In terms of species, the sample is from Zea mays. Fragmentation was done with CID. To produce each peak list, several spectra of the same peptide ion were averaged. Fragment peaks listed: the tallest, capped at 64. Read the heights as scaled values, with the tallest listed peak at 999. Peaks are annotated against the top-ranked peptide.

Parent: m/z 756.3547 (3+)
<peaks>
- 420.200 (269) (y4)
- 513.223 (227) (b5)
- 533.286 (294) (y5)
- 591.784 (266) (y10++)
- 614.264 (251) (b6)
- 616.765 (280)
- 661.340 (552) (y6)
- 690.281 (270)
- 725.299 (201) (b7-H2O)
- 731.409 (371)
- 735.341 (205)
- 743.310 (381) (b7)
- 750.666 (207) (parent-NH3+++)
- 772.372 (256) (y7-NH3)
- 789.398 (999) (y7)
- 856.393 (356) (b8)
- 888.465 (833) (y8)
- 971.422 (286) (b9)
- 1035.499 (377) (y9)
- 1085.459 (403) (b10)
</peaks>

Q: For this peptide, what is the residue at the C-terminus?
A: Lysine [K].

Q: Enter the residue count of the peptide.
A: Residue count: 20.

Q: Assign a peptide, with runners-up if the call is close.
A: DPTAQTEIDNFM(ox)VQQLDGTK
Estimated probability: 0.99
Other candidates: none found

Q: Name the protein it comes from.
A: Enolase 2 (ENO2, P42895), residues 83 to 102.

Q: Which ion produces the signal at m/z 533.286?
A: The peak at m/z 533.286 belongs to y5, i.e. the last 5 residues (LDGTK), charge 1+.